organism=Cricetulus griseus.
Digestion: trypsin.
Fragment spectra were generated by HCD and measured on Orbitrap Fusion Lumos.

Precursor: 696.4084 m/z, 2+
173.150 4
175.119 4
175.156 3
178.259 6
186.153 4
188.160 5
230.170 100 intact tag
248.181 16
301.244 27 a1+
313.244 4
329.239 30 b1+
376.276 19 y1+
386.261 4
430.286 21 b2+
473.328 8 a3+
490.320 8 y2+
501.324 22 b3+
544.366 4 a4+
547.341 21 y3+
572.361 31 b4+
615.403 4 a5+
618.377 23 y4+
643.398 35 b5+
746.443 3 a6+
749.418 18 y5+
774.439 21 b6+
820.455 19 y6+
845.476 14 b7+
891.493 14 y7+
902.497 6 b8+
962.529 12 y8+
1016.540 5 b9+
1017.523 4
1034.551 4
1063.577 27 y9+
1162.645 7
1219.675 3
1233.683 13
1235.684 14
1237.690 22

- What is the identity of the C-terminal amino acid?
  K, lysine.

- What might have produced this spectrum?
  [TMT6plex]-VTAAAMAGNK[TMT6plex] (confident, 99%)

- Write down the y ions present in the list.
  y1, y2, y3, y4, y5, y6, y7, y8 and y9.

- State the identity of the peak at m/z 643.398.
  The peak at m/z 643.398 belongs to b5+, i.e. the first 5 residues (VTAAA), charge 1+.